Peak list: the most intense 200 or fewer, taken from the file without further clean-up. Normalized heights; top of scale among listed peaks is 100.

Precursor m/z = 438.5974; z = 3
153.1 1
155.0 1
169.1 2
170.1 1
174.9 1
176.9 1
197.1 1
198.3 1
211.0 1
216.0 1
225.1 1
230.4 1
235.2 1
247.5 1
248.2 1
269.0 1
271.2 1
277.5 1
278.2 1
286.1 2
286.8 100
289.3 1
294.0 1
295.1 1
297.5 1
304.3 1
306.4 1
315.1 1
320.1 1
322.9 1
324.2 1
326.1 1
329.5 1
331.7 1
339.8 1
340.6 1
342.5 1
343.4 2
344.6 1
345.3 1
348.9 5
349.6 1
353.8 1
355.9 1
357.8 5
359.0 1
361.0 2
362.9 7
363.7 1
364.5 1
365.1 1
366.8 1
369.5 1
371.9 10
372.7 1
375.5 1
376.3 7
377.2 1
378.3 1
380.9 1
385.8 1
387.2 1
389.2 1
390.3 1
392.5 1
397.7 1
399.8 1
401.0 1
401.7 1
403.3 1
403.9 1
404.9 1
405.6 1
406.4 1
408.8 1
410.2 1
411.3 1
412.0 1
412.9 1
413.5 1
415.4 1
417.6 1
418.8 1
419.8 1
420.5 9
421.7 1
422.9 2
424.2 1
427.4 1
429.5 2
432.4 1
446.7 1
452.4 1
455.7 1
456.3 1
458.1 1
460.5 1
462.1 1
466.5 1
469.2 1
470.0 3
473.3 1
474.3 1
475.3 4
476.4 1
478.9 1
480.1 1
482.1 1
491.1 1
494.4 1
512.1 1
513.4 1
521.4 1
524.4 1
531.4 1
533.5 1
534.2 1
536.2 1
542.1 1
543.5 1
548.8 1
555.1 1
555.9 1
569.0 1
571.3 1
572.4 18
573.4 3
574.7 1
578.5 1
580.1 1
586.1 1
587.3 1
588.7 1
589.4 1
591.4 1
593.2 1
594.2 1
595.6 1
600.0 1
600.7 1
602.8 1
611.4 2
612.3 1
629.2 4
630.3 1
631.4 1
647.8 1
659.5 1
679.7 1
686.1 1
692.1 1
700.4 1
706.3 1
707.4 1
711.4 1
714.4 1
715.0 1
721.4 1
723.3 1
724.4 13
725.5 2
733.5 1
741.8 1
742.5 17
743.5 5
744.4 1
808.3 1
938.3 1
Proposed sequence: GHFSISIPVK(tmt) (99%)
Chemical formula: C59[13C]4H101N14[15N]O15; Theoretical neutral mass: 1312.7706 Da; Share of listed intensity explained: 77%; Backbone bonds with an ion: 4 of 9; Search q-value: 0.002; From protein: Alpha-2-macroglobulin (A2M, P01023); Location: 522-531; Species: Homo sapiens; Observed mass: 1312.770 Da; Order not shown by the fragments: G1-S6
Ions assigned: y3(2+) 286.8 | y4(2+) 343.4 | b7-18(2+) 362.9 | b7(2+) 371.9 | y1 376.3 | y1 M+1 377.2 | b8(2+) 420.5 | b9(2+) 470.0 | y2 475.3 | y2 M+1 476.4 | y3 572.4 | y3 M+1 573.4 | b6-18 611.4 | b6-18 M+1 612.3 | b6 629.2 | b6 M+1 630.3 | b7-18 724.4 | b7-18 M+1 725.5 | b7 742.5 | b7 M+1 743.5

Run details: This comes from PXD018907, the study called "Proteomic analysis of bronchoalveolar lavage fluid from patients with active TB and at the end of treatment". Sample origin: Homo sapiens. Recorded for this sample: material: bronchoalveolar lavage fluid supernatant; mixed groups: active TB pretreatment and end of treatment in one TMT set; extract: albumin and IgG depleted, C18 StageTip fractionated peptides; fraction: fraction 10. The protease here was trypsin. Measured on Orbitrap Fusion Lumos (CID). Fragment masses are of low resolution, good to about 0.5 m/z.